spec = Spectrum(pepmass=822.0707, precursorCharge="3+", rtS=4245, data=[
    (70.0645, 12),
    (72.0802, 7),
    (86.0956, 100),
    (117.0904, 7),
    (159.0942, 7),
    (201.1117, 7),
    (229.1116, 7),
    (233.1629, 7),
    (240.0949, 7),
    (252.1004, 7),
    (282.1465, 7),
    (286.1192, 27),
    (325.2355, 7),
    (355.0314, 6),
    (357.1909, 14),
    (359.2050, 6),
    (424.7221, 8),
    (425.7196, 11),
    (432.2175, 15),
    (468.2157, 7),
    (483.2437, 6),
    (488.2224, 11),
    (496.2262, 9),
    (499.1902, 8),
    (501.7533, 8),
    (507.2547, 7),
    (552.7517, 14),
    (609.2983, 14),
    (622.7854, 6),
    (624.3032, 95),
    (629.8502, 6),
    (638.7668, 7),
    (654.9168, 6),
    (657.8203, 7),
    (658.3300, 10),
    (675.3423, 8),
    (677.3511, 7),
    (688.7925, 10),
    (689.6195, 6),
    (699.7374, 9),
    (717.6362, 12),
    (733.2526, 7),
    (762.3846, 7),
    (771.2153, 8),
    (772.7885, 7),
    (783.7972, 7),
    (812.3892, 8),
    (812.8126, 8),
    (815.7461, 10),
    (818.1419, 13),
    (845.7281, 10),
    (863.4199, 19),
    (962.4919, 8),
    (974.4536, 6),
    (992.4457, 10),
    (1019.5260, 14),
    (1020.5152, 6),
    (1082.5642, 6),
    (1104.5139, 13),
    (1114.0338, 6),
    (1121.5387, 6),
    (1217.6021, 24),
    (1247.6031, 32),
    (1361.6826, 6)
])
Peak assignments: y6 at 675.3423, y7 +S at 762.3846, y8 +T at 863.4199, y8^2 at 432.2175, y9 +V at 962.4919, y10 +G at 1019.5260, y12 +PM at 1247.6031, y12^2 at 624.3032, b9 at 1104.5139, b10 +L at 1217.6021, y10-NH3^2 at 501.7533, a2 at 233.1629, P immonium at 70.0645, V immonium at 72.0802, L/I immonium at 86.0956
First choice: IFEQAQNC(cam)LLPMGVTSENVASR
ID confidence: 90%
Mods: carbamidomethylation on C8 | Calculated monoisotopic mass: 2463.1886 Da | Error: +0.7 ppm | Cleavages seen: 7 of 21 | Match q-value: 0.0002 | Observed mass: 2463.190 Da | Order not fixed by the main ion series: I1-L9, P11-M12, E17-R22

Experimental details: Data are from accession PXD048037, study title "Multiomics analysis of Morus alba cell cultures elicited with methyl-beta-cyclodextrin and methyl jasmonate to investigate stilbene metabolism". The sample originates from Morus alba. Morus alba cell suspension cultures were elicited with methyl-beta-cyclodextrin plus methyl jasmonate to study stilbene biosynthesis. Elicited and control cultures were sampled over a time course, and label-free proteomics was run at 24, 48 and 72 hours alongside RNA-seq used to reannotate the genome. The sample: material: suspension culture cells; extract: total protein, phenol extraction, tryptic digest. The digest was prepared with trypsin. Measured on 6550 iFunnel Q-TOF LC/MS (CID).